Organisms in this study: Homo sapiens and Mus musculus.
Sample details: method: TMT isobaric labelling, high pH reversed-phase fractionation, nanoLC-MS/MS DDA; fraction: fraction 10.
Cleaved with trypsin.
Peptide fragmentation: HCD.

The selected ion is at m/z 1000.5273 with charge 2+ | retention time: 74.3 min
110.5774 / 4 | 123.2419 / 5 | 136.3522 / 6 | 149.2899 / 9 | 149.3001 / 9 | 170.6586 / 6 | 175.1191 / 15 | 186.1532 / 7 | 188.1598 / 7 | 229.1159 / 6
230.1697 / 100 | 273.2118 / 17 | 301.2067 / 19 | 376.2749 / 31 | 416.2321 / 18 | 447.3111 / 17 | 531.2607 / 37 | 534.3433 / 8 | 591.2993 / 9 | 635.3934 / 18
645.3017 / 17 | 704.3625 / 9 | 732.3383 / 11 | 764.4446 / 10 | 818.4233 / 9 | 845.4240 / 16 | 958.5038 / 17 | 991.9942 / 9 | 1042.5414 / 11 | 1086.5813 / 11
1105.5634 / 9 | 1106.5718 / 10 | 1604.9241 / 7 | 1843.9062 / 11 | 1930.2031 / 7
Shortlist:
1) (tmt)-ADDNSLLFMETSAK(tmt) [99%]
PTMs: a TMT 6/10/11-plex tag on the N-terminus and a TMT 6/10/11-plex tag on K14; Elemental formula: C81[13C]8H144N18[15N]2O29S; Precursor mass error: +3.1 ppm; Explained intensity: 69%; Cleavages seen: 12 of 13; Peptide ends: one end was not made by the enzyme; Stretches of unproven order: M9-E10
Peak labels:
| m/z | ion |
|---|---|
| 230.17 | tag ion |
| 273.21 | a1+ |
| 301.21 | b1+ |
| 376.27 | y1+ |
| 416.23 | b2+ |
| 447.31 | y2+ |
| 531.26 | b3+ |
| 534.34 | y3+ |
| 635.39 | y4+ |
| 645.30 | b4+ |
| 732.34 | b5+ |
| 845.42 | b6+ |
| 958.50 | b7+ |
| 1042.54 | y7+ |
| 1105.56 | b8+ |
| 1106.57 | b8+ 13C |